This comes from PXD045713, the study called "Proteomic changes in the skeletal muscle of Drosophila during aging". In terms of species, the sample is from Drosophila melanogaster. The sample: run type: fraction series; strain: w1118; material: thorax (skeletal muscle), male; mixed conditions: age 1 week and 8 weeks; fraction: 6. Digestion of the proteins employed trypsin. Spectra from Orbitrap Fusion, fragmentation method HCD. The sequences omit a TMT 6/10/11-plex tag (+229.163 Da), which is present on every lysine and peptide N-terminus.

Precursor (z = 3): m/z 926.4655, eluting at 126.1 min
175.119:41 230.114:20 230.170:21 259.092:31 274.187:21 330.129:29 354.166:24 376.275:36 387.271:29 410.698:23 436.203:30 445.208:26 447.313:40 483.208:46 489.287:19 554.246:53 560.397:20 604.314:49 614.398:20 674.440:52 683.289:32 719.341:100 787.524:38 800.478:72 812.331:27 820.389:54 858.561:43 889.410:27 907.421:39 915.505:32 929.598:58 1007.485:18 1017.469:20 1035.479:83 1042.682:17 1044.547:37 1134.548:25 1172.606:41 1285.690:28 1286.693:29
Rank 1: SATDDTSQVETQLQEDWNLLVR
Chance of being right: 0.99
PTMs: only the fixed ones; Molecular formula: C115[13C]4H190N31[15N]O44; Calculated mass: 2776.3718 Da; Precursor mass error: +1.0 ppm; Intensity explained: 57%; Bonds covered: 16 of 21; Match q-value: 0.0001; Protein: Ryanodine receptor (RyR, Q24498); Residues: 3491-3512; Protein's organism: Drosophila melanogaster; Observed mass: 2776.375 Da; Order taken from the database: S1-T3, E10-Q12, N18-L19
Annotated peaks: 719.34 (b5) | 1035.48 (b8) | 800.48 (y6) | 820.39 (b6) | 604.31 (b4) | 1172.61 (y9) | 175.12 (y1) | 907.42 (b7) | 1044.55 (y8) | 915.51 (y7) | 1286.69 (y10 M+1) | 387.27 (y3) | 1285.69 (y10) | 889.41 (b7-H2O) | 1134.55 (b9) | 230.17 (tag ion) | 274.19 (y2) | 1017.47 (b8-H2O) | 230.11 (TQ internal) | 614.40 (y5) | 489.29 (b3) | 1007.49 (a8)